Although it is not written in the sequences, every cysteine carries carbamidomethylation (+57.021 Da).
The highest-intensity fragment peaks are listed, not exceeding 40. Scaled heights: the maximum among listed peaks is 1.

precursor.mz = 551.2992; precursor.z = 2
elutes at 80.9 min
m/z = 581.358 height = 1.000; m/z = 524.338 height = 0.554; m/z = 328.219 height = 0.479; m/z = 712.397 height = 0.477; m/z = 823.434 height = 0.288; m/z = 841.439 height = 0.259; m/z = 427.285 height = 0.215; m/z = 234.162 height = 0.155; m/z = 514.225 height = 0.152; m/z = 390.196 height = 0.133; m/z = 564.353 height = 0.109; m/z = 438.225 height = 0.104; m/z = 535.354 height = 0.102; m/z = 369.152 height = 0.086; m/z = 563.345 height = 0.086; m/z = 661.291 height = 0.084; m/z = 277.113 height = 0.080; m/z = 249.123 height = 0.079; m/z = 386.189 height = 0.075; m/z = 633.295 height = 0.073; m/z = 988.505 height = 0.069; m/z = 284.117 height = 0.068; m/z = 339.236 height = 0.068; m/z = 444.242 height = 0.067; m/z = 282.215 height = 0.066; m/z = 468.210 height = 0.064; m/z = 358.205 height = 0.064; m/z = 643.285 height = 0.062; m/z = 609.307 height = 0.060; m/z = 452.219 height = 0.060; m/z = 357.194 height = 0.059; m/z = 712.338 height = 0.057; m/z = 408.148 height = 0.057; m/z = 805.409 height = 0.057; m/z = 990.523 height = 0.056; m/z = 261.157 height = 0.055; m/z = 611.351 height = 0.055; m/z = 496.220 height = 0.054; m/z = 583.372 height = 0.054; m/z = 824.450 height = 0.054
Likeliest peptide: IFEMGPVLT(-h2o)L, toss-up; alternatively IFEMGPVIT(-h2o)L, toss-up
Ion assignments (best match):
581.358 → y6
524.338 → y5
328.219 → y3
712.397 → y7
823.434 → y8-18
841.439 → y8
427.285 → y4
390.196 → b3
563.345 → y6-18
277.113 → int(FE)
988.505 → y9
261.157 → b2

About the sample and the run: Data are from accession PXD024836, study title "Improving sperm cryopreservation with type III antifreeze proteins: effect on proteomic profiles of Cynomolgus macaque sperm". Experimental condition: organism: Macaca fascicularis; material: sperm. For digestion, trypsin was used. Acquisition instrument: timsTOF Pro.